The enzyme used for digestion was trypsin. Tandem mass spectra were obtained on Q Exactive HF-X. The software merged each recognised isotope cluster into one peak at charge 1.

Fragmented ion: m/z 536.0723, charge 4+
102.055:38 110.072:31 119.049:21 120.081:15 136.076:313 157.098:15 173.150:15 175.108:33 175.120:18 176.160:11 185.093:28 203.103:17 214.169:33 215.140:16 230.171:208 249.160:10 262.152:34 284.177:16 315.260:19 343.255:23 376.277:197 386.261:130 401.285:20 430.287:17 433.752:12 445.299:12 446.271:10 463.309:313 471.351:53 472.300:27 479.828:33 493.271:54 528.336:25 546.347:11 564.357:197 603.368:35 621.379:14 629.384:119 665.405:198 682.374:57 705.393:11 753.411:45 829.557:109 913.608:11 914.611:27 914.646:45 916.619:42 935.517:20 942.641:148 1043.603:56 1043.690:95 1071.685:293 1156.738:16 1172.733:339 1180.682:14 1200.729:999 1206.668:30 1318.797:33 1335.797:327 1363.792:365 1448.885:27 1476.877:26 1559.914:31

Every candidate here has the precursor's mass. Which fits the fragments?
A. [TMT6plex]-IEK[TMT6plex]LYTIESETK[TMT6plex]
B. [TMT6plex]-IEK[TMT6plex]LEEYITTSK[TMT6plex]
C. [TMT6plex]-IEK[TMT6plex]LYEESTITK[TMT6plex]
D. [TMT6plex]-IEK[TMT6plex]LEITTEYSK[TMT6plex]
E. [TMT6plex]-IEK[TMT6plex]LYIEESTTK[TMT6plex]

B, which is [TMT6plex]-IEK[TMT6plex]LEEYITTSK[TMT6plex].

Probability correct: 99%
Fragment annotation:
376.277: y1
463.309: y2
564.357: y3
665.405: y4
343.255: b1
472.300: b2
829.557: b3
942.641: b4
1071.685: b5
1200.729: b6
1363.792: b7
1476.877: b8
445.299: y2-H2O
546.347: y3-H2O
1559.914: b9-H2O
315.260: a1
914.646: a4
1043.690: a5
1172.733: a6
1335.797: a7
1448.885: a8
175.108: int. TT-CO
185.093: int. TT-H2O
203.103: int. TT
215.140: int. IT
471.351: int. K[TMT6plex]L
102.055: Imm-E
136.076: Imm-Y
230.171: intact tag